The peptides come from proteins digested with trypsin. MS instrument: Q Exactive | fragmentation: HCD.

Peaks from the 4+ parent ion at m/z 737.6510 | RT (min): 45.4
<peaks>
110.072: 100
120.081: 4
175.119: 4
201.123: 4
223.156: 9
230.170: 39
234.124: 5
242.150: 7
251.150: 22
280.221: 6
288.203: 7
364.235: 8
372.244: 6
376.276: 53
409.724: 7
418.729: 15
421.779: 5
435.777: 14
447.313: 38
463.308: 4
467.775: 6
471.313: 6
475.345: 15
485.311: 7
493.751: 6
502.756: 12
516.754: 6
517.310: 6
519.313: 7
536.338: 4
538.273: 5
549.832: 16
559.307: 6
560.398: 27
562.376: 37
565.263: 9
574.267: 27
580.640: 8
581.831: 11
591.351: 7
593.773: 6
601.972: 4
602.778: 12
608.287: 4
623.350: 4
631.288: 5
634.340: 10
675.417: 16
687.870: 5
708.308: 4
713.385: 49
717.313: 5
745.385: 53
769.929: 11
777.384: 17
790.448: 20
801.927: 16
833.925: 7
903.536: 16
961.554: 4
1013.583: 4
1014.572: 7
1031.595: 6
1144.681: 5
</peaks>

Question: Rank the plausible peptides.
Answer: [TMT6plex]-K[TMT6plex]AM[Oxidation]EVEM[Oxidation]EDLHLQIDDIAK[TMT6plex], probability 0.99

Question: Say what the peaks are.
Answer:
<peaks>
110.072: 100 imm H
120.081: 4 ?
175.119: 4 ?
201.123: 4 ?
223.156: 9 ?
230.170: 39 intact tag
234.124: 5 ?
242.150: 7 ?
251.150: 22 ?
280.221: 6 ?
288.203: 7 ?
364.235: 8 LHL internal
372.244: 6 ?
376.276: 53 y1
409.724: 7 ?
418.729: 15 ?
421.779: 5 ?
435.777: 14 ?
447.313: 38 y2
463.308: 4 ?
467.775: 6 b4++
471.313: 6 ?
475.345: 15 ?
485.311: 7 ?
493.751: 6 ?
502.756: 12 ?
516.754: 6 ?
517.310: 6 b5++
519.313: 7 ?
536.338: 4 ?
538.273: 5 ?
549.832: 16 ?
559.307: 6 ?
560.398: 27 y3
562.376: 37 ?
565.263: 9 ?
574.267: 27 ?
580.640: 8 ?
581.831: 11 b6++
591.351: 7 ?
593.773: 6 ?
601.972: 4 b11+++
602.778: 12 ?
608.287: 4 ?
623.350: 4 ?
631.288: 5 ?
634.340: 10 ?
675.417: 16 ?
687.870: 5 ?
708.308: 4 ?
713.385: 49 ?
717.313: 5 ?
745.385: 53 ?
769.929: 11 ?
777.384: 17 b9++
790.448: 20 y5
801.927: 16 ?
833.925: 7 b10++
903.536: 16 y6
961.554: 4 ?
1013.583: 4 y7-H2O
1014.572: 7 y7-NH3
1031.595: 6 y7
1144.681: 5 y8
</peaks>